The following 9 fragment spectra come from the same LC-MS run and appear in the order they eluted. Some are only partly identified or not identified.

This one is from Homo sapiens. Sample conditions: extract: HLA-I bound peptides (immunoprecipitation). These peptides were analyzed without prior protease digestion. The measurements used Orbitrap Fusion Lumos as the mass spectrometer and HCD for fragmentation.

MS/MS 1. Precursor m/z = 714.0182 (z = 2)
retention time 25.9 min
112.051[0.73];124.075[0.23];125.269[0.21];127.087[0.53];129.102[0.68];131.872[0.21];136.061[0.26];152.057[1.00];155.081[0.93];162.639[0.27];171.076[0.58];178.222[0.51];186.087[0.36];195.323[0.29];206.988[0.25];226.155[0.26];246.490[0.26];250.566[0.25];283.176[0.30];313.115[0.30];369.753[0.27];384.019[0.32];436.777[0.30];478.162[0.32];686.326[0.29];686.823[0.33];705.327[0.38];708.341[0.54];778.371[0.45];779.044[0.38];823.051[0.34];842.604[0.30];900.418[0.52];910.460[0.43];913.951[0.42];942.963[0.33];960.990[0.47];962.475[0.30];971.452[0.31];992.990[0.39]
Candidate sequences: no confident match

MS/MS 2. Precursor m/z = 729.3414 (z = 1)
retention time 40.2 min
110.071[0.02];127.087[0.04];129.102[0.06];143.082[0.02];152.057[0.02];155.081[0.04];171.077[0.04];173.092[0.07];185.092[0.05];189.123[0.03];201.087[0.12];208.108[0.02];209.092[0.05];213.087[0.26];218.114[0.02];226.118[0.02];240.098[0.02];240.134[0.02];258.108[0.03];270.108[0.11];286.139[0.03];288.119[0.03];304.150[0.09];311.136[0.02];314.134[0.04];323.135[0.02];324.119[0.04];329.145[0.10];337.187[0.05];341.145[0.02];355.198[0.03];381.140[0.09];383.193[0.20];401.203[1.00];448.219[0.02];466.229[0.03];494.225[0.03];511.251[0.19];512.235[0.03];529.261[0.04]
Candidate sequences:
- AEQPDGL	0.85
- other	0.15
Mods: none | Matched intensity: 76%
Peak identities:
173.092	a2
185.092	internal-PD-CO
189.123	y2
201.087	b2
213.087	internal-PD
226.118	internal-QP
240.098	internal-EQ-H2O
258.108	internal-EQ
270.108	internal-PDG
286.139	y3-H2O
304.150	y3
329.145	b3
341.145	internal-QPD
383.193	y4-H2O
401.203	y4
511.251	y5-H2O
512.235	y5-NH3
529.261	y5

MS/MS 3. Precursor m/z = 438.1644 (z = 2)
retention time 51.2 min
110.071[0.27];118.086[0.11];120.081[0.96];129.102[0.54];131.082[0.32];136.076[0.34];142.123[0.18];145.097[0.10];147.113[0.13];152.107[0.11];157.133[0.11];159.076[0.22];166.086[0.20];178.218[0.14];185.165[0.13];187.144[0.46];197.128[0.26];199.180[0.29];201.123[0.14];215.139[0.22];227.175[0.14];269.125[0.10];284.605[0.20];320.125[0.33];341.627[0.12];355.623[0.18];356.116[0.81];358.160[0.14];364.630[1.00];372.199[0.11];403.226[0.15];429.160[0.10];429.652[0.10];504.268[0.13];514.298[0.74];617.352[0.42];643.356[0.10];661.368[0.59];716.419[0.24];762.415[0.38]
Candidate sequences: none found

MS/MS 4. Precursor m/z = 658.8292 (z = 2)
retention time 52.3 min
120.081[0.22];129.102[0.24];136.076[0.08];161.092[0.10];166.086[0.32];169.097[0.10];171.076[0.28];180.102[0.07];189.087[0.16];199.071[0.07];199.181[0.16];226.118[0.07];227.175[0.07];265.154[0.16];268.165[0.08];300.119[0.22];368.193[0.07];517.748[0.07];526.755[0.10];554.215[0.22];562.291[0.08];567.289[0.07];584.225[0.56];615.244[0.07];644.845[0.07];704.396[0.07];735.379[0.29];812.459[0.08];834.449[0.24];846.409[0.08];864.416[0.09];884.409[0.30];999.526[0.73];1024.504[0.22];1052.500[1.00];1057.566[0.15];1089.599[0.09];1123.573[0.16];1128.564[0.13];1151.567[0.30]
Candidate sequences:
- TSEPSRPEPAVF	0.95
Mods: none | Matched intensity: 63% | From protein: Thiosulfate sulfurtransferase (TST, Q16762)
Peak identities:
120.081	F immonium
161.092	a2
166.086	y1
169.097	internal-PA
171.076	b2-H2O
189.087	b2
265.154	y2
268.165	internal-PAV
300.119	b3-H2O
517.748	b10-H2O²⁺
526.755	b10²⁺
562.291	y5
567.289	internal-PSRPE
884.409	b8
999.526	y9
1024.504	a10
1052.500	b10
1123.573	a11
1128.564	y10
1151.567	b11

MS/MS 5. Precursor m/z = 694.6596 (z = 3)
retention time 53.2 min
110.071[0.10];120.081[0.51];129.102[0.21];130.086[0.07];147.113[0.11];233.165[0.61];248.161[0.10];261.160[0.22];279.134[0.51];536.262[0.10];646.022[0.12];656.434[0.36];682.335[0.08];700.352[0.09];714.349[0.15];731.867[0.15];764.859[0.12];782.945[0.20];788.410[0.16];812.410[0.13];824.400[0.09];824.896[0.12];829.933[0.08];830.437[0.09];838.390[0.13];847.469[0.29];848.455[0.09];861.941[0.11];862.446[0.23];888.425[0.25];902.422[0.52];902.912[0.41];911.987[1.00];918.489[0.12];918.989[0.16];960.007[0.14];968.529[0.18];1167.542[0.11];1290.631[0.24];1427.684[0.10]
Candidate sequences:
- (ac)-ASADSRRVADGGGAGGTFQPY	0.90
Mods: acetylation on the N-terminus | Matched intensity: 23% | From protein: Signal recognition particle receptor subunit beta (SRPRB, Q9Y5M8)
Peak identities:
120.081	F immonium
279.134	y2
536.262	b10²⁺
764.859	b17²⁺
838.390	b18²⁺
902.422	b19²⁺
1167.542	b12-H2O

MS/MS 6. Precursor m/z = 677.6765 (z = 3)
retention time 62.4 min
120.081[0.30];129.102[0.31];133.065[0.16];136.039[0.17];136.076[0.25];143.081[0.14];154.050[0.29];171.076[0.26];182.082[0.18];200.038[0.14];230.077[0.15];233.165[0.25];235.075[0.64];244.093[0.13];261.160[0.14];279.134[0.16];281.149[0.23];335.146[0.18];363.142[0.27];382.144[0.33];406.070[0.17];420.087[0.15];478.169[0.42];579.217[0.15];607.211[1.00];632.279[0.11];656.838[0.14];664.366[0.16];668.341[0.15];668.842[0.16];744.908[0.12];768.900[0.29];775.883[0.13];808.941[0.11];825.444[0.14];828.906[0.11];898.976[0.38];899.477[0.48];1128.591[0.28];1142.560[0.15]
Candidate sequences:
- SM(ox)FLGAVEEAKKEGGTVVY	0.90
Mods: oxidation on M2 | Matched intensity: 39% | From protein: Alpha-aminoadipic semialdehyde dehydrogenase (ALDH7A1, P49419)
Peak identities:
120.081	F immonium
136.076	Y immonium
171.076	b2-CH4SO
182.082	y1
235.075	b2
244.093	internal-EGG
281.149	y2
382.144	b3
768.900	y15²⁺
775.883	b15²⁺
825.444	y16²⁺
898.976	y17²⁺
899.477	y17²⁺ 13C

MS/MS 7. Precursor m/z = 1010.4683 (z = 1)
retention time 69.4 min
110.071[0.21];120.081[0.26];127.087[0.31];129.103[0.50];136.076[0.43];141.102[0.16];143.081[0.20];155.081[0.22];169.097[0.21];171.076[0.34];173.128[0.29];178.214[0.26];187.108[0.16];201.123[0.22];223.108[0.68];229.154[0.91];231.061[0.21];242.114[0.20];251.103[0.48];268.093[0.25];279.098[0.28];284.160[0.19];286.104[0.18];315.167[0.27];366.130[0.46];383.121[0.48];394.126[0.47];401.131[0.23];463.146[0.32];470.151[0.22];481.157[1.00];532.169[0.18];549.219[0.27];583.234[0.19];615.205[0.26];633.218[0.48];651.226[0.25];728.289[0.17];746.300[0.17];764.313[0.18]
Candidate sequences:
- SYDDSTLPL	0.90
Mods: none | Matched intensity: 41% | From protein: Catenin delta-1 (CTNND1, O60716)
Peak identities:
136.076	Y immonium
223.108	a2
229.154	y2
251.103	b2
366.130	b3
394.126	internal-YDD
463.146	b4-H2O
481.157	b4
651.226	b6-H2O
764.313	b7-H2O

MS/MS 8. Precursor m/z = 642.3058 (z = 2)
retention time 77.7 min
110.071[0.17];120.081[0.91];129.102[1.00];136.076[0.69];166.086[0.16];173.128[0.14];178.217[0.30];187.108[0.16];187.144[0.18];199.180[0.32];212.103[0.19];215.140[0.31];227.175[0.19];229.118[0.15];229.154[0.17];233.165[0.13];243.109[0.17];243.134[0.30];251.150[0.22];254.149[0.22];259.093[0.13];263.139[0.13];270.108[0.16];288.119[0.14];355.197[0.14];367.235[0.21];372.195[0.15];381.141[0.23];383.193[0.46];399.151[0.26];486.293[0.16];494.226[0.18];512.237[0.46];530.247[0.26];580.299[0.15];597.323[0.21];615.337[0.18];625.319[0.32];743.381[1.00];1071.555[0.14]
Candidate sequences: unknown

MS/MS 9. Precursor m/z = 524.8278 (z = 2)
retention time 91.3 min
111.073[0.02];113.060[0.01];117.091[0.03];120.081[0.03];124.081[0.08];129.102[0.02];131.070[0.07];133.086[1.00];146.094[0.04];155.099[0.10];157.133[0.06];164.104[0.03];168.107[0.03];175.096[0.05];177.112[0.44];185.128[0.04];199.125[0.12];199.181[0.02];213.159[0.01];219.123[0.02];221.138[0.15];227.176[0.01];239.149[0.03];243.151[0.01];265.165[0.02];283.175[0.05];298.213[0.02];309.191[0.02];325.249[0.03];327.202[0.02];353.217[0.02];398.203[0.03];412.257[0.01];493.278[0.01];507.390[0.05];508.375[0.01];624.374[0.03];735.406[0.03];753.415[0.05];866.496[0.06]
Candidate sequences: unassigned